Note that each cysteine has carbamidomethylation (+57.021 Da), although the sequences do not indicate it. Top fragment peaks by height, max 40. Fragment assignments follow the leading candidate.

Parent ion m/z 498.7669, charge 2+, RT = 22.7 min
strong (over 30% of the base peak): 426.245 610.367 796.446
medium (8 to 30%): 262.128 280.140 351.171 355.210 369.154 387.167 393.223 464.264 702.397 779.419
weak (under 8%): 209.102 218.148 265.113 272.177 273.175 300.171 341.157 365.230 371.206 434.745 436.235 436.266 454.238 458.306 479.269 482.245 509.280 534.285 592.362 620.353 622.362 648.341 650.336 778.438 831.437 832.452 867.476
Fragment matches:
y2+ +AK	218.148
y3+ +H	355.210
y4+ +A	426.245
y6+ +LA	610.367
y7+ +W	796.446
y8+ +A	867.476
b3+ +EAW	387.167
y7-NH3+	779.419
b3-H2O+	369.154
b4-H2O+	482.245
AH internal	209.102
WL-CO internal	272.177
AAH internal	280.140
WL internal	300.171
AWL internal	371.206
LAAH internal	393.223
Best hit: EAWLAAHAK (near certain)
Precursor mass error: +0.4 ppm
Share of listed intensity explained: 69%
Cleavages seen: 6 of 8
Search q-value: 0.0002
Measured neutral mass: 995.519 Da
Order not shown by the fragments: L4-A5, A8-K9

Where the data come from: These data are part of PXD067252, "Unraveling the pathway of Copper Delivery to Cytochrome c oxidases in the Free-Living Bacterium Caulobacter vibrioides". Species: Caulobacter vibrioides NA1000. The sample: strain: NA1000; material: whole cells. Proteins were subjected to digestion with trypsin. Instrument: timsTOF Pro.